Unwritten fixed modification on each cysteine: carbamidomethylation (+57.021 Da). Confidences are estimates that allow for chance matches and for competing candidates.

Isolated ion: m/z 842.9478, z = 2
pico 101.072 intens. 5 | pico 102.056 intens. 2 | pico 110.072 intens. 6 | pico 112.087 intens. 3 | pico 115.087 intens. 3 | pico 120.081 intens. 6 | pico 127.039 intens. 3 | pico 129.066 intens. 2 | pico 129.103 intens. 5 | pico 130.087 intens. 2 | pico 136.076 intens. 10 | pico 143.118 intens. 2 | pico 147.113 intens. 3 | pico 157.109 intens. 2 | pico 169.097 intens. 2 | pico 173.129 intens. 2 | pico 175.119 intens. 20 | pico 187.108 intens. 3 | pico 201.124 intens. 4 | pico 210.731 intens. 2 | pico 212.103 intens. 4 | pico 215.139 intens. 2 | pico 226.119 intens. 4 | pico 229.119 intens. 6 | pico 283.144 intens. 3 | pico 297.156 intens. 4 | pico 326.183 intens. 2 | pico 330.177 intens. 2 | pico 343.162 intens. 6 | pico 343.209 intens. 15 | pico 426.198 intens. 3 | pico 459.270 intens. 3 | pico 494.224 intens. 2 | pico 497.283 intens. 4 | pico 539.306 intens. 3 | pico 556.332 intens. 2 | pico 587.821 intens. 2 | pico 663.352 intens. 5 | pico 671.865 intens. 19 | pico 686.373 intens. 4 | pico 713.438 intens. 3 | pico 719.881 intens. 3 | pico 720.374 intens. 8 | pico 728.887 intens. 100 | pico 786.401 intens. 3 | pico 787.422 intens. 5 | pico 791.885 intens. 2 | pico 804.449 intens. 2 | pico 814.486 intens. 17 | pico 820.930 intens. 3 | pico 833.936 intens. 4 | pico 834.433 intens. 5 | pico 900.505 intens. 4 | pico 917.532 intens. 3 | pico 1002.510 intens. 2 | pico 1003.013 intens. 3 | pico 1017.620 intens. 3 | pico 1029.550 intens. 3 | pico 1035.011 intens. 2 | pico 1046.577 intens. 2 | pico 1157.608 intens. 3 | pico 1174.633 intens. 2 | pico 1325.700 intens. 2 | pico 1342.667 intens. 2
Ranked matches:
* LDNPAQELTFGRPAR (very strong, 99%)
Theoretical neutral mass: 1683.8693 Da; Share of listed intensity explained: 75%; Backbone bonds with an ion: 11 of 14; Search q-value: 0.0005; Neutral mass: 1683.881 Da; Order not fixed by the main ion series: P4-A5, T9-F10, G11-R12
Labelled peaks: 101.07 immonium Q, 102.06 immonium E, 112.09 immonium R-NH3, 120.08 immonium F, 157.11 y1-H2O, 169.10 int. PA, 175.12 y1, 201.12 a2, 212.10 int. NP, 215.14 int. LT, 229.12 b2, 297.16 int. PAQ, 326.18 y3-NH3, 343.16 b3, 343.21 y3, 426.20 int. PAQE, 459.27 y8(2+), 494.22 b5-NH3, 539.31 y5-NH3, 556.33 y5, 587.82 y10(2+), 663.35 y12-NH3(2+), 671.87 y12(2+), 686.37 y6-NH3, 719.88 y13-H2O(2+), 720.37 b13(2+), 728.89 y13(2+), 786.40 y14(2+), 787.42 y7-NH3, 804.45 y7, 833.94 prec-H2O(2+), 834.43 prec-NH3(2+), 900.51 y8-NH3, 917.53 y8, 1029.55 y9-NH3, 1046.58 y9, 1157.61 y10-NH3, 1174.63 y10, 1325.70 y12-NH3, 1342.67 b12

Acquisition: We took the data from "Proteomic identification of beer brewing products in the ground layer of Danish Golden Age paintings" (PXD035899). Recorded for this sample: material: painting ground layer (canvas). enzyme=trypsin. The measurements used Q Exactive HF as the mass spectrometer and HCD for fragmentation.